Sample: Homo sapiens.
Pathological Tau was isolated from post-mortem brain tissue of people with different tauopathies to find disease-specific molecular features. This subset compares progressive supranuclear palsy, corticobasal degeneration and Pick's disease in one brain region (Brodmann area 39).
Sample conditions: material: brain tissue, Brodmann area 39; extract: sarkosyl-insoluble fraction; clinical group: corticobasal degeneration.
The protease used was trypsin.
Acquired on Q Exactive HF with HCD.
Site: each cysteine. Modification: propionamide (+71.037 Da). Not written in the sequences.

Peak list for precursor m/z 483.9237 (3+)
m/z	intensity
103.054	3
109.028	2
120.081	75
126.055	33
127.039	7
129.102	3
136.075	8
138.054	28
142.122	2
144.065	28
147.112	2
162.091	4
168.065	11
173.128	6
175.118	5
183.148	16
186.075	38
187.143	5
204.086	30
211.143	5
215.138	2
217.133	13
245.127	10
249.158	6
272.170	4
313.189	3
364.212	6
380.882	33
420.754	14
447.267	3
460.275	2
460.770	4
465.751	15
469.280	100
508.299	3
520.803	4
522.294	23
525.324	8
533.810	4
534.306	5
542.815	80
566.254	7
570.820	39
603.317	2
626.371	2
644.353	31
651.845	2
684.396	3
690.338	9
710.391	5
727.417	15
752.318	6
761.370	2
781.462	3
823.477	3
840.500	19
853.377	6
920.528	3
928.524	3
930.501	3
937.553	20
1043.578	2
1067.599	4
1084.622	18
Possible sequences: {"FPITTPRPR, carrying O-linked sugar of composition HexNAc1Hex1 (+365.132 Da) at an undetermined site": 0.90}
Observed mass: 1448.749 Da
Ion assignments: 120.081 imm(F), 138.054 oxonium HexNAc fragment, 144.065 oxonium HexNAc fragment, 168.065 oxonium HexNAc-2H2O, 175.118 y1+, 183.148 internal-PI-CO, 186.075 oxonium HexNAc-H2O, 187.143 internal-IT-CO, 204.086 oxonium HexNAc, 211.143 internal-PI, 215.138 internal-IT, 217.133 a2+, 245.127 b2+, 272.170 y2+, 313.189 y8+++, 364.212 y6++, 420.754 y7++, 460.275 y8-H2O++, 460.770 y8-NH3++, 469.280 y8++, 508.299 y4-NH3+, 525.324 y4+, 542.815 Y0++, 626.371 y5+, 644.353 Y1++, 710.391 y6-NH3+, 727.417 y6+, 823.477 y7-NH3+, 840.500 y7+, 920.528 y8-NH3+, 937.553 y8+, 1084.622 Y0+